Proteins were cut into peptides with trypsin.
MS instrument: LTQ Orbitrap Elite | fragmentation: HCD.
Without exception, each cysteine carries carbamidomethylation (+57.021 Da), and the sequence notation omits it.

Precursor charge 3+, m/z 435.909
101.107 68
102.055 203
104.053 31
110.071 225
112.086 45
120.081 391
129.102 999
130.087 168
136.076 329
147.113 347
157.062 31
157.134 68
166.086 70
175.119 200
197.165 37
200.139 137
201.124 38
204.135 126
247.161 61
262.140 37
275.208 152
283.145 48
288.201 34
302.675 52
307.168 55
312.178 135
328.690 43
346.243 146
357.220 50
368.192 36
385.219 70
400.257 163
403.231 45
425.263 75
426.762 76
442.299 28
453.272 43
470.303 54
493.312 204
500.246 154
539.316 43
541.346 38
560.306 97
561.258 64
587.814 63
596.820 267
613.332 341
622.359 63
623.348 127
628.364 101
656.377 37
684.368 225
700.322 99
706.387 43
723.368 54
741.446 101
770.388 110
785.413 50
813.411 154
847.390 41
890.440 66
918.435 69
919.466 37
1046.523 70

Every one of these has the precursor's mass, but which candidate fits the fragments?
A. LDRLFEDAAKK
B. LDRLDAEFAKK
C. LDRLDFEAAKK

Answer: B (LDRLDAEFAKK). Ion matches (b and y): 6 for A, 12 for B and 8 for C.

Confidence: firm
Fragment matches: immonium K = 101.107, immonium E = 102.055, immonium R-NH3 = 112.086, immonium F = 120.081, y1-H2O = 129.102, y1-NH3 = 130.087, y1 = 147.113, a2 = 201.124, y4++ = 247.161, y2 = 275.208, y5-H2O++ = 302.675, b5++ = 307.168, y3 = 346.243, a3 = 357.220, b3-NH3 = 368.192, b3 = 385.219, y4 = 493.312, internal DRLD = 500.246, y10-H2O++ = 587.814, y10++ = 596.820, b5 = 613.332, y5 = 622.359, a6 = 656.377, b6 = 684.368, a7 = 785.413, b7 = 813.411